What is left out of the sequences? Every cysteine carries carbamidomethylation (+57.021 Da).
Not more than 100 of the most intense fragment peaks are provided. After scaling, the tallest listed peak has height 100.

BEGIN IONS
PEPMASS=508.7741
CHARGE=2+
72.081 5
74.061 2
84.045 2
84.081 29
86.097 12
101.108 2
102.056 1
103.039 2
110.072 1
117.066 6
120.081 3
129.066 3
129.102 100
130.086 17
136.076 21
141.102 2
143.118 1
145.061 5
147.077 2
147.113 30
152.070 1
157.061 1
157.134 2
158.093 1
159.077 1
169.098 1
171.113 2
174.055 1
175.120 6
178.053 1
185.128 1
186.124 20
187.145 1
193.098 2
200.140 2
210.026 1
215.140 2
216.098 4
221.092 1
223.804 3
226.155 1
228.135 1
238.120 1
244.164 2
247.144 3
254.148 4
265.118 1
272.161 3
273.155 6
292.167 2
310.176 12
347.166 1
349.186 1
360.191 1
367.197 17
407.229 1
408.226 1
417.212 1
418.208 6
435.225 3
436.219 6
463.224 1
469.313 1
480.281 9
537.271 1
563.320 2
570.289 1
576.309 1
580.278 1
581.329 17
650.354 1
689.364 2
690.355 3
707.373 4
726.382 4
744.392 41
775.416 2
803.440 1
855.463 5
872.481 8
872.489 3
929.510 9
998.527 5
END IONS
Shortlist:
#1 SGKYTLGYK [99%]
Precursor mass error: -0.2 ppm | Cleavages seen: 8 of 8 | Neutral mass: 1015.534 Da
Interpreted peaks: y1 147.113 | y2 310.176 | y3 367.197 | y4 480.281 | y5 581.329 | y6 744.392 | y7 872.489 | y8 929.510 | b2 145.061 | b3 273.155 | b4 436.219 | b5 537.271 | b6 650.354 | b7 707.373 | y1-18 129.102 | y1-17 130.086 | y2-18 292.167 | y3-18 349.186 | y5-18 563.320 | y6-18 726.382 | y7-17 855.463 | b4-18 418.208 | b7-18 689.364 | a2 117.066 | a4 408.226 | int LG-28 143.118 | int LG 171.113 | int GK 186.124 | int TL-28 187.145 | int GY-28 193.098 | int TL 215.140 | int GY 221.092 | int TLG-18 254.148 | int YT 265.118 | int TLG 272.161 | int YTLG 435.225 | imm(T) 74.061 | imm(K-17) 84.081 | imm(L/I) 86.097 | imm(K) 101.108 | imm(Y) 136.076

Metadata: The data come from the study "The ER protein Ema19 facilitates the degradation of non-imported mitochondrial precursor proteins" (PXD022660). The study covers Chlamydomonas reinhardtii and Saccharomyces cerevisiae. Conditions of this sample: material: cell lysate; medium: full medium with 2% glucose; extract: GFP-Trap co-immunoprecipitation, on-bead tryptic digest. The proteins underwent trypsin digestion. The experiment used Q Exactive HF as its mass spectrometer. The peak lists were processed by MaxQuant, which moves fragments of known charge to their 1+ m/z.